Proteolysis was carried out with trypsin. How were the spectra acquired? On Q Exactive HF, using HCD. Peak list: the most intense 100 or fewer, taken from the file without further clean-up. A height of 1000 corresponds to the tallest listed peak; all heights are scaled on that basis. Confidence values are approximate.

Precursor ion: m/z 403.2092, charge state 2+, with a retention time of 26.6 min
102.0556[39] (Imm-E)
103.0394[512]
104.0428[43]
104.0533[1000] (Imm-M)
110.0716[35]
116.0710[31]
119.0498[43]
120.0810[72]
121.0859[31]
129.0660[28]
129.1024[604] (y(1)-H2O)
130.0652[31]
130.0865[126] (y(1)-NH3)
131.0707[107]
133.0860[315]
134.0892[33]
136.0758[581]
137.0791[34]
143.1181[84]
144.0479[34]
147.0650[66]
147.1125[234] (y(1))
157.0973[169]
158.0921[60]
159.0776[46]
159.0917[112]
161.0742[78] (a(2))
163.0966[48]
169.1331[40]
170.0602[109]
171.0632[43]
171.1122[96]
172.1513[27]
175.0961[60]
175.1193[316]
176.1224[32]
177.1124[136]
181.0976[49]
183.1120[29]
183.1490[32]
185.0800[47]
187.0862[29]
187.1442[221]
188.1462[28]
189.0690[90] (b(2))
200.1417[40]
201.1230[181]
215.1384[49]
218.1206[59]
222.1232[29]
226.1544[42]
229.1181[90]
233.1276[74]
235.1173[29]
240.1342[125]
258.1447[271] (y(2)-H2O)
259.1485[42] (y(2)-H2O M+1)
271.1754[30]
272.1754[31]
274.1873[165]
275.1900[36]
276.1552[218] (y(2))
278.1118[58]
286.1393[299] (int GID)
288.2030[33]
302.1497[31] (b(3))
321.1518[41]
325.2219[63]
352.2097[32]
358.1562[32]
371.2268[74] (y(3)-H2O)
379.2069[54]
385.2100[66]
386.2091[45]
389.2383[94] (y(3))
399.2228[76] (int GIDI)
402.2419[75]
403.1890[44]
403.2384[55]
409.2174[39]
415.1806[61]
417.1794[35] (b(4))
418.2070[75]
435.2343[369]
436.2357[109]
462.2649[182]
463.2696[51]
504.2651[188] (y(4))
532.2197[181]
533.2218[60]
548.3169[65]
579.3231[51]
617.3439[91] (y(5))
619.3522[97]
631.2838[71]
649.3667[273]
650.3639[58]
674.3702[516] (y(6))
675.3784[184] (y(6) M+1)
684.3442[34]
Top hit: MGIDIEK [99%]
PTMs: none
Molecular formula: C34H60N8O12S
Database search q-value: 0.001
Order not fixed by the main ion series: none